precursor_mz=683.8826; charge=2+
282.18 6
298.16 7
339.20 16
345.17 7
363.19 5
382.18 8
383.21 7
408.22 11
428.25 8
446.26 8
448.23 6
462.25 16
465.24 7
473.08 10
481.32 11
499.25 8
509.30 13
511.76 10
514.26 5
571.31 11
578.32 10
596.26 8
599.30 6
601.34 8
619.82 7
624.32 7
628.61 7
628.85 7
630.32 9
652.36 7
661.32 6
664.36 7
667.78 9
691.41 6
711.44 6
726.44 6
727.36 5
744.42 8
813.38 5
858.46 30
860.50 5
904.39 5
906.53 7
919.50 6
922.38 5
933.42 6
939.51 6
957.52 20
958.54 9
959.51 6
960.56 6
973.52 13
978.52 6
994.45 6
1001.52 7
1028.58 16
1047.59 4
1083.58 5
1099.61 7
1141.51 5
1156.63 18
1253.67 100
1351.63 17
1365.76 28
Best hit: LPGAAVDLPAVSEK [99%]
Mods: none; Formula: C61H103N15O20; Calculated monoisotopic mass: 1365.7504 Da; Mass error: +0.2 ppm; From protein: Pyruvate kinase PKM (Pkm, P52480); Residues: 211-224; Species: Mus musculus; Order not shown by the fragments: D7-A10, S12-K14
Fragment ions:
282.18	int LPA
339.20	b4
345.17	y3-H2O
363.19	y3
462.25	y4
509.30	b6
858.46	y8
939.51	y9-H2O
957.52	y9
1028.58	y10
1099.61	y11
1156.63	y12
1253.67	y13

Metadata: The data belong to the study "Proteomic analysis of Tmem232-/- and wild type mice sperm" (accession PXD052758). Species: Mus musculus. The digesting enzyme was trypsin. The experiment used timsTOF Pro as its mass spectrometer. Charge deconvolution was applied to those fragments whose charge was readable.